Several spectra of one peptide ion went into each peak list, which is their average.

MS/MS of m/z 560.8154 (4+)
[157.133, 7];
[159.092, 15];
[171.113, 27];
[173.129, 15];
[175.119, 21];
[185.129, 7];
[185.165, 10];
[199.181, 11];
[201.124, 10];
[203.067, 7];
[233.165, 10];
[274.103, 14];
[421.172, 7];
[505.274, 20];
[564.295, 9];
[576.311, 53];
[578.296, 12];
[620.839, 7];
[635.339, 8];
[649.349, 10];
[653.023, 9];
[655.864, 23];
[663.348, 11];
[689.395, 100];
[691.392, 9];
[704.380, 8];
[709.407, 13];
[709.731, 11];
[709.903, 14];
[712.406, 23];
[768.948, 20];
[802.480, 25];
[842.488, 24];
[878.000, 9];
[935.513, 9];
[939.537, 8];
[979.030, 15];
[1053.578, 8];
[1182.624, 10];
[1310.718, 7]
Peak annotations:
mz,ion
175.119,y1 +R
505.274,y5
576.311,y6 +A
689.395,y7 +I
802.480,y8 +I
939.537,y9 +H
1053.578,y10 +N
1182.624,y11 +E
1310.718,y12 +K
655.864,y12(2+)
712.406,y13(2+) +I
768.948,y14(2+) +L
842.488,y15(2+) +F
878.000,y16(2+) +A
935.513,y17(2+) +D
979.030,y18(2+) +S
653.023,y18(3+)
709.731,y20(3+) +GL
171.113,b2 +LG
157.133,internal IA-CO
173.129,internal LS-CO
185.129,internal IA
201.124,internal LS
203.067,internal SD
274.103,internal SDA
421.172,internal SDAF
Candidate: LGLSDAFLIKENHIIASGSVR, 0.99
Mods: none | Share of listed intensity explained: 77% | Cleavages seen: 17 of 20 | Protein's organism: Escherichia coli

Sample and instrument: The analysed material came from Escherichia coli. Acquired with HCD fragmentation.